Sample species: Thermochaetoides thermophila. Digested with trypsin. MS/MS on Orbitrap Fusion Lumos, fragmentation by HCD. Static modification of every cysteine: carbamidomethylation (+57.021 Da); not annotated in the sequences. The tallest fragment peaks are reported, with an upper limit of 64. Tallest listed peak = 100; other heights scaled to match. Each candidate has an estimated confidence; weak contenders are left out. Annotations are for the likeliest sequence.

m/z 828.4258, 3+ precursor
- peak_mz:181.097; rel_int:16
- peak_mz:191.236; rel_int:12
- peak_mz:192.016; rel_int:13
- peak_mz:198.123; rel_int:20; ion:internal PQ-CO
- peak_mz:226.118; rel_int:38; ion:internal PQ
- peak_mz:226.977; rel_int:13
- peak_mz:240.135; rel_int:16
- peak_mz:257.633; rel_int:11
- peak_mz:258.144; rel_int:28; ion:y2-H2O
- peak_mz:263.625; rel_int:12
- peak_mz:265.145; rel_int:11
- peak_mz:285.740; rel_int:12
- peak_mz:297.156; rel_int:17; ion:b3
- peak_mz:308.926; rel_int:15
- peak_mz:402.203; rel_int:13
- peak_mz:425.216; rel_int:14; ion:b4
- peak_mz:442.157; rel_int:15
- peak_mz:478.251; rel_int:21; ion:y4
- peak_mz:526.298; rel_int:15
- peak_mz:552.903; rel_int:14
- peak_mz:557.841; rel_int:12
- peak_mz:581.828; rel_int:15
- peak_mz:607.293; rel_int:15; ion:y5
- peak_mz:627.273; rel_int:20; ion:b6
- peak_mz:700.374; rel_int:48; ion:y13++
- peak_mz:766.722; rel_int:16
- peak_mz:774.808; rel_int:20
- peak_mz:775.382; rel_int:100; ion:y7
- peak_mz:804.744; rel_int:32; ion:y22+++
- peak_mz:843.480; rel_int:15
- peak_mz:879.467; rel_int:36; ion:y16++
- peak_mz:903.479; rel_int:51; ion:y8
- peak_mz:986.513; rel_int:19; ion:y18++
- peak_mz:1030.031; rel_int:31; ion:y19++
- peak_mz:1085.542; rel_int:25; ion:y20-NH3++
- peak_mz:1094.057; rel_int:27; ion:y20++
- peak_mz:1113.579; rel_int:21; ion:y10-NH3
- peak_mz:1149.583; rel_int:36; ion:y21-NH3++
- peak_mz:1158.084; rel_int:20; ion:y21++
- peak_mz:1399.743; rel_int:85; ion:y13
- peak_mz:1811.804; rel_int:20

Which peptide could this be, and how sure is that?
1) APQQSDVTEKPTAQVKPAETTEK: near certain, 99%